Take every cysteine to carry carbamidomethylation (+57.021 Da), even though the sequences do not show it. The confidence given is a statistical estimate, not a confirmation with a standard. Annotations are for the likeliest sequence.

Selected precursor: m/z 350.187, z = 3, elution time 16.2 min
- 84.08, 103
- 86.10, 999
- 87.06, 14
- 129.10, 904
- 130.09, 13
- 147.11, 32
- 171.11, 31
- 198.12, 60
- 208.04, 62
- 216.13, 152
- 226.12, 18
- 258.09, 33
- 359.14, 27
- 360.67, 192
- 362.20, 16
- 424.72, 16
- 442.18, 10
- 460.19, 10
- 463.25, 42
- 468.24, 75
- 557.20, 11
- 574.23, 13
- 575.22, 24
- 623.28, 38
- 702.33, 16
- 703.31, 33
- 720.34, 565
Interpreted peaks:
* 147.11 = y1
* 362.20 = y3
* 463.25 = y4
* 623.28 = y5
* 720.34 = y6
* 360.67 = y6^2
* 424.72 = y7^2
* 468.24 = y8^2
* 129.10 = y1-H2O
* 130.09 = y1-NH3
* 702.33 = y6-H2O
* 703.31 = y6-NH3
* 198.12 = int. SK-H2O
* 216.13 = int. SK
* 258.09 = int. PC
* 359.14 = int. PCT
* 460.19 = int. PCTT
* 574.23 = int. PCTTN
* 84.08 = immonium K-NH3
* 86.10 = immonium L/I
* 87.06 = immonium N
Assignment: ISKPCTTNK (0.99)
Modifications: only the fixed ones
Elemental formula: C43H77N13O15S
Share of listed intensity explained: 96%
Cleavages seen: 7 of 8
Observed mass: 1047.539 Da
Residues the ladder does not order: T7-N8

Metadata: The sample material stems from Burkholderia sp. H5.7(2011). Sample conditions: strain: SRS-46; genome: SAMN08567954; material: cells; treatment: untreated (no uranium); dose: 0 µM uranium; time: 1 day; medium: 4 M medium with 0.04% yeast extract. Digestion enzyme: trypsin. Recorded on Q Exactive.